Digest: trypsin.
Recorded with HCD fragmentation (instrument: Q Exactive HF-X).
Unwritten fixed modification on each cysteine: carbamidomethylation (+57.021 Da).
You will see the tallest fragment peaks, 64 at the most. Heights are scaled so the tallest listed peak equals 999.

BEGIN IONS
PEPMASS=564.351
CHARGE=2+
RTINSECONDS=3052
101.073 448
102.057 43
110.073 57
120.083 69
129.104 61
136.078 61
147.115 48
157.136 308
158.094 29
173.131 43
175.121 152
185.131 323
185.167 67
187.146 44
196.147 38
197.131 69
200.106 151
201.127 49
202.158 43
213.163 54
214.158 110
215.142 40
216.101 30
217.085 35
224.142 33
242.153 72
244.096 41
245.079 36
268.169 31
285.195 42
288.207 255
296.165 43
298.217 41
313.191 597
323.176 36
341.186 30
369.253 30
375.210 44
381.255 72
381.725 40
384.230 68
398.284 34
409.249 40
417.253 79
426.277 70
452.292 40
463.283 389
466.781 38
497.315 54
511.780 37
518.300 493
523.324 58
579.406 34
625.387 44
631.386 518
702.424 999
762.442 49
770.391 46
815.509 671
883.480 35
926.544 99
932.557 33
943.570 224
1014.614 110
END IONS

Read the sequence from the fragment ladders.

Since the precursor at m/z 564.351 has charge 2+, its neutral mass is 1126.687 Da.

y series, C-terminal end first, starting from the mass of water plus a proton (19.018):
y1 175.121: +156.103 = R
y2 288.207: +113.086 = L/I
y3 417.253: +129.046 = E
y4 518.300: +101.047 = T
y5 631.386: +113.086 = L/I
y6 702.424: +71.038 = A
y7 815.509: +113.085 = L/I
y8 943.570: +128.061 = Q
y9 1014.614: +71.044 = A
Subtract the last y ion from the whole peptide (MH+): 113.08 = L/I

Starting from a proton (1.007), the b series reads from the N-terminus:
b2 185.131: +184.124 = a gap, perhaps A + L/I
b3 313.191: +128.060 = Q
b4 426.277: +113.086 = L/I
b5 497.315: +71.038 = A

The match is LAQLAITELR (calculated mass 1126.671 Da). These steps cannot tell L from I.

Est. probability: 0.99
Peak identities: 101.073 is Q immonium | 102.057 is E immonium | 157.136 is a2 | 158.094 is y1-NH3 | 175.121 is y1 | 185.131 is b2 | 187.146 is internal-IT-CO | 197.131 is internal-IT-H2O | 200.106 is internal-AQ | 214.158 is internal-QL-CO | 215.142 is internal-IT | 242.153 is internal-QL | 285.195 is a3 | 288.207 is y2 | 296.165 is b3-NH3 | 298.217 is internal-LAI | 313.191 is b3 | 384.230 is internal-AQLA | 398.284 is a4 | 409.249 is b4-NH3 | 417.253 is y3 | 426.277 is b4 | 463.283 is y8-H2O(2+) | 497.315 is b5 | 518.300 is y4 | 631.386 is y5 | 702.424 is y6 | 815.509 is y7 | 926.544 is y8-NH3 | 943.570 is y8 | 1014.614 is y9